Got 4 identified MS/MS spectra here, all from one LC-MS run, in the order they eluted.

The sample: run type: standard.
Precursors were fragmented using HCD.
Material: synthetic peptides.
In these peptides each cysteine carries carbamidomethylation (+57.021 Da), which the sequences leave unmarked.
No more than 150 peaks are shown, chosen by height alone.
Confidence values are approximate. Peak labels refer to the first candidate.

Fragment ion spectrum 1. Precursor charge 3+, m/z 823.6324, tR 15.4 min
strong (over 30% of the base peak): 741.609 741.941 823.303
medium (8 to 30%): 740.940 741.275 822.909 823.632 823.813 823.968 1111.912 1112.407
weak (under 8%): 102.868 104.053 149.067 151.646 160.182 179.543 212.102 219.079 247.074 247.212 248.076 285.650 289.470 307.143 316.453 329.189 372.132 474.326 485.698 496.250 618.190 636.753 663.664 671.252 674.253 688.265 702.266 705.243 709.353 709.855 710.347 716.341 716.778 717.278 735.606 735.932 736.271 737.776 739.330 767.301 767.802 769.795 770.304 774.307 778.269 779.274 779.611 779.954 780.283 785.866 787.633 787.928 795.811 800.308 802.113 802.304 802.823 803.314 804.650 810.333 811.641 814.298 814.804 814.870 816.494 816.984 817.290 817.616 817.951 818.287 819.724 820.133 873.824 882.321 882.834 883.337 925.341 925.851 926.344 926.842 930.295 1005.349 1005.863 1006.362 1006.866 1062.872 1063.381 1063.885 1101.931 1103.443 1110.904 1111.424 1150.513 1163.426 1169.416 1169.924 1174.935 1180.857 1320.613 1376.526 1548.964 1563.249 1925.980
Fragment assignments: M immonium (104.053), a2 (219.079), b2 (247.074), b2 isotope (248.076), y2 (307.143), PNC internal (372.132), y8++ (485.698), b5 (618.190), y12++ (688.265), b6 (705.243), y13++ (716.778), y13++ isotope (717.278), y6 (739.330), y20+++ (741.609), y20+++ isotope (741.941), y14++ (767.301), y14++ isotope (767.802), y21+++ (779.954), y21+++ isotope (780.283), y15++ (802.823), precursor-H2O+++ (817.616), precursor-H2O+++ isotope (817.951), precursor-H2O+++ 2nd isotope (818.287), precursor+++ (823.632), precursor+++ isotope (823.968), y16-H2O++ (873.824), y16++ (882.834), y16++ isotope (883.337), y17++ (926.344), y17++ isotope (926.842), y18++ (1006.362), y18++ isotope (1006.866), y19++ (1063.381), y19++ isotope (1063.885), y20++ (1111.912), y20++ isotope (1112.407), y21++ (1169.416), y21++ isotope (1169.924)
Peptide call: MDPNCSCATGGSCTCAGSCKCK
Match confidence: high, 90%
Calculated mass: 2467.8776 Da
Order taken from the database: G11-T14, C15-A16, G17-K20, C21-K22

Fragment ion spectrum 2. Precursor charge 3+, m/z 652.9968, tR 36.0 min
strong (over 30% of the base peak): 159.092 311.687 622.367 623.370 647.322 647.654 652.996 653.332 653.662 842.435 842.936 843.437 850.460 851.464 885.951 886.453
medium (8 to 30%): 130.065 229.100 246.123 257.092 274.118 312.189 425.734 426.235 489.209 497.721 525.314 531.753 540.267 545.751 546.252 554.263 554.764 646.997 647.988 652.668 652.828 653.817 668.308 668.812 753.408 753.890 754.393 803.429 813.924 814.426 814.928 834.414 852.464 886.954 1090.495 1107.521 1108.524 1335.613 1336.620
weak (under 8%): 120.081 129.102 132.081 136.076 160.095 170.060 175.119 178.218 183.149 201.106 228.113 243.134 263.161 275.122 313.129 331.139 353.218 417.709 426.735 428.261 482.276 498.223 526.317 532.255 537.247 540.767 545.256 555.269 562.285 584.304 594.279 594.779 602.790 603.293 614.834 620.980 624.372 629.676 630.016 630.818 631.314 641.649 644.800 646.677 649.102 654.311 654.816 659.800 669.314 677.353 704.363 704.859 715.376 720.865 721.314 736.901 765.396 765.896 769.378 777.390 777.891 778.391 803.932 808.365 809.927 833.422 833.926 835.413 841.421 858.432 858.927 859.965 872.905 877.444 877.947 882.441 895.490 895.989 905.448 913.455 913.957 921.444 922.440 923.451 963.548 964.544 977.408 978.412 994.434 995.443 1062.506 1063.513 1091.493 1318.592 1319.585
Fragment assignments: W immonium (159.092), W immonium isotope (160.095), y1 (175.119), PM-CO internal (201.106), PM internal (229.100), a2 (246.123), y5++ (263.161), b2 (274.118), b2 isotope (275.122), y6++ (311.687), y6++ isotope (312.189), b3-H2O (313.129), b3 (331.139), y8++ (425.734), y8++ isotope (426.235), y8++ 2nd isotope (426.735), y4 (428.261), y9++ (482.276), b9-NH3++ (489.209), b9++ (497.721), b9++ isotope (498.223), y5 (525.314), y5 isotope (526.317), b10-H2O++ (545.256), b10-NH3++ (545.751), b10-NH3++ isotope (546.252), b10++ (554.263), b10++ isotope (554.764), b10++ 2nd isotope (555.269), b11-NH3++ (594.279), b11-NH3++ isotope (594.779), b11++ (602.790), b11++ isotope (603.293), y11++ (614.834), y6 (622.367), y6 isotope (623.370), y6 2nd isotope (624.372), precursor-H2O+++ (646.997), precursor-NH3+++ (647.322), precursor-NH3+++ isotope (647.654), precursor-NH3+++ 2nd isotope (647.988), precursor+++ (652.996), precursor+++ isotope (653.332), precursor+++ 2nd isotope (653.662), b12-NH3++ (659.800), b12++ (668.308), b12++ isotope (668.812), b12++ 2nd isotope (669.314), y7 (753.408), y14++ (765.396), y14++ isotope (765.896), y15++ (813.924), y15++ isotope (814.426), y15++ 2nd isotope (814.928), y16++ (842.435), y16++ isotope (842.936), y16++ 2nd isotope (843.437), y8 (850.460), y8 isotope (851.464), y8 2nd isotope (852.464), y17-NH3++ (877.444), y17-NH3++ isotope (877.947), y17++ (885.951), y17++ isotope (886.453), y17++ 2nd isotope (886.954), y9 (963.548), y9 isotope (964.544), b9-NH3 (977.408), b9-NH3 isotope (978.412), b9 (994.434), b9 isotope (995.443), b10-NH3 (1090.495), b10-NH3 isotope (1091.493), b10 (1107.521), b10 isotope (1108.524), b12-NH3 (1318.592), b12-NH3 isotope (1319.585), b12 (1335.613), b12 isotope (1336.620)
Peptide call: WSGPTAEHQLPMPPPGVR
Match confidence: very high, 99%
Calculated mass: 1955.9676 Da
Order taken from the database: T5-E7, H8-Q9, P15-V17

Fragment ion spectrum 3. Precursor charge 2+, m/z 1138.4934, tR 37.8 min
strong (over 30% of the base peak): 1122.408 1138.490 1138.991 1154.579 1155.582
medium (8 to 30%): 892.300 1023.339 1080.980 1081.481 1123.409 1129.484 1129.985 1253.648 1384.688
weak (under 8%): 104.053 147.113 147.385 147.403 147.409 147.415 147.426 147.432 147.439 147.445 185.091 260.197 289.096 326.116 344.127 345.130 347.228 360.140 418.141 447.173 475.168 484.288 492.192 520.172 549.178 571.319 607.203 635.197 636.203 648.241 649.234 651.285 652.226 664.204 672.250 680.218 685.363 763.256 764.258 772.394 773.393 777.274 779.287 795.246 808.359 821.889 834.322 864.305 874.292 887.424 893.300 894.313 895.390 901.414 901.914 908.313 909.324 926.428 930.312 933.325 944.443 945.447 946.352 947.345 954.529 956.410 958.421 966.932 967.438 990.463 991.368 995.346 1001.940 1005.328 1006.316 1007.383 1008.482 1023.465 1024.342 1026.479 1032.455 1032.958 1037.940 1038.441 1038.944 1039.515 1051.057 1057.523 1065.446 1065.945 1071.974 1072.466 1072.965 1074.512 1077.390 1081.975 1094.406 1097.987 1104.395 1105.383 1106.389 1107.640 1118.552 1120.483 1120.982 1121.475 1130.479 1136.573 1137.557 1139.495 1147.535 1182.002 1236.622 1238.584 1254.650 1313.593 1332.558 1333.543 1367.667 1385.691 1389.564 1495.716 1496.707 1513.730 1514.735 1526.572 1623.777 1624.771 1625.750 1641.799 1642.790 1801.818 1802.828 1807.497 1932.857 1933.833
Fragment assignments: M immonium (104.053), y1 (147.113), a2 (185.091), y2 (260.197), CQ internal (289.096), b3-H2O (326.116), b3 (344.127), b3 isotope (345.130), y3 (347.228), PMM internal (360.140), CQE internal (418.141), a4 (447.173), b4 (475.168), y4 (484.288), PMMC internal (520.172), MCQE internal (549.178), y5 (571.319), a5 (607.203), b5 (635.197), b5 isotope (636.203), y6 (685.363), b6 (763.256), b6 isotope (764.258), y7 (772.394), y7 isotope (773.393), PMMCQE internal (777.274), a7 (864.305), b7-H2O (874.292), y8 (887.424), b7 (892.300), b7 isotope (893.300), y16++ (901.414), y16++ isotope (901.914), y9-H2O (926.428), y9 (944.443), y9 isotope (945.447), y17++ (966.932), y17++ isotope (967.438), a8 (995.346), b8-H2O (1005.328), b8-NH3 (1006.316), b8 (1023.339), b8 isotope (1024.342), y18++ (1032.455), y18++ isotope (1032.958), y10-H2O (1039.515), y10 (1057.523), b19++ (1065.446), b19++ isotope (1065.945), y19-H2O++ (1071.974), y19-NH3++ (1072.466), y19-NH3++ isotope (1072.965), y19++ (1080.980), y19++ isotope (1081.481), y19++ 2nd isotope (1081.975), a9 (1094.406), b9-H2O (1104.395), b9-NH3 (1105.383), b9-NH3 isotope (1106.389), b9 (1122.408), b9 isotope (1123.409), precursor-H2O++ (1129.484), precursor-H2O++ isotope (1129.985), precursor-H2O++ 2nd isotope (1130.479), y11-H2O (1136.573), precursor++ (1138.490), precursor++ isotope (1138.991), precursor++ 2nd isotope (1139.495), y11 (1154.579), y11 isotope (1155.582), y12-NH3 (1236.622), y12 (1253.648), y12 isotope (1254.650), y13-NH3 (1367.667), y13 (1384.688), y13 isotope (1385.691), b12 (1389.564), y14-H2O (1495.716), y14-H2O isotope (1496.707), y14 (1513.730), y14 isotope (1514.735), y15-H2O (1623.777), y15-NH3 (1624.771), y15 (1641.799), y15 isotope (1642.790), y16 (1801.818), y16 isotope (1802.828), y17 (1932.857)
Peptide call: DPMMCQEMVPLGDSNSHSLK
Match confidence: very high, 99%
Calculated mass: 2274.9741 Da
Order taken from the database: none

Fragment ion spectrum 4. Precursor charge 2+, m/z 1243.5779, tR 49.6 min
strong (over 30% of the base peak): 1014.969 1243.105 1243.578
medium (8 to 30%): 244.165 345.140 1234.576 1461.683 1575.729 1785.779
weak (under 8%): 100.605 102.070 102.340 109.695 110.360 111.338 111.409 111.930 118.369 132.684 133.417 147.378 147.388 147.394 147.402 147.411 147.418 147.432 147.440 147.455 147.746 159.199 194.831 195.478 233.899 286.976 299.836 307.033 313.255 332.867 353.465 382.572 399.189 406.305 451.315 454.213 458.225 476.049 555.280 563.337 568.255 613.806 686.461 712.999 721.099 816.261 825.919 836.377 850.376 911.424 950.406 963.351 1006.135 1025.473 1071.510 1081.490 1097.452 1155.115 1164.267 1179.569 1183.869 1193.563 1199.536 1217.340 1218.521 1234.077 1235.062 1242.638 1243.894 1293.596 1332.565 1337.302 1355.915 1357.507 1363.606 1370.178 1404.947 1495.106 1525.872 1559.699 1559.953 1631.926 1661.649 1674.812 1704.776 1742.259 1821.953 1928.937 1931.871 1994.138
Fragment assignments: y2 (244.165), b3 (345.140), PPCV internal (454.213), b4 (458.225), b5 (555.280), PPCVN internal (568.255), y7 (850.376), b8 (911.424), y18++ (1014.969), b9 (1025.473), y19++ (1071.510), y10 (1193.563), precursor-H2O++ (1234.576), precursor-NH3++ (1235.062), precursor++ (1243.578), b12 (1293.596), y13 (1461.683), y14 (1575.729), y15 (1674.812), y17 (1931.871)
Peptide call: SEQLPPCVNPGNPVFSCMLDPK
Match confidence: high, 90%
Calculated mass: 2485.1440 Da
Order taken from the database: S1-Q3, P6-C7, P10-N12, P13-F15, S16-D20, P21-K22